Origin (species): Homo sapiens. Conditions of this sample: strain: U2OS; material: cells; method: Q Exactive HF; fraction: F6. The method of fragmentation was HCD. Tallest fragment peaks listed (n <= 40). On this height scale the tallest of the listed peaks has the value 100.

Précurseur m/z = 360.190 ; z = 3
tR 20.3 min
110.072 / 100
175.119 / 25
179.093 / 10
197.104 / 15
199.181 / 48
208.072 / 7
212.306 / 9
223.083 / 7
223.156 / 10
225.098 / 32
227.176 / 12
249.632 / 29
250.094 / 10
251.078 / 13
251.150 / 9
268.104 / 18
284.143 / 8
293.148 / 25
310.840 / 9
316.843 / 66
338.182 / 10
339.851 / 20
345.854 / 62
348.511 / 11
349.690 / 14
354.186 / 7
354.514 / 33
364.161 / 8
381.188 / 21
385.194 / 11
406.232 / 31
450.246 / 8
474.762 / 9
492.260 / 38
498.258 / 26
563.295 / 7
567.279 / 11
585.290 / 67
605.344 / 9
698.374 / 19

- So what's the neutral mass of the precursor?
  A neutral mass of 1077.548 Da follows from (m/z − 1.00728) × 3.

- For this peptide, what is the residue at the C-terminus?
  R = arginine.

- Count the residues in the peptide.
  Residue count: 8.

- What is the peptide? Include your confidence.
  [Carbamyl]-SHLISHWR
Confidence: 99%

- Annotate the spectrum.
  imm. H = 110.07, y4 = 585.29, y7+++ = 316.84, LI-CO internal = 199.18, prec-NH3+++ = 354.51, SH internal = 225.10, y6++ = 406.23, y3++ = 249.63, y3 = 498.26, y1 = 175.12, y4++ = 293.15, b3 = 381.19, y5 = 698.37, b2 = 268.10, SH-CO internal = 197.10, y5++ = 349.69, LI internal = 227.18, y4-H2O = 567.28, b2-H2O = 250.09, ISH internal = 338.18, HL-CO internal = 223.16, y7++ = 474.76, HL internal = 251.15, y4-H2O++ = 284.14, b5-H2O = 563.30, prec-H2O+++ = 354.19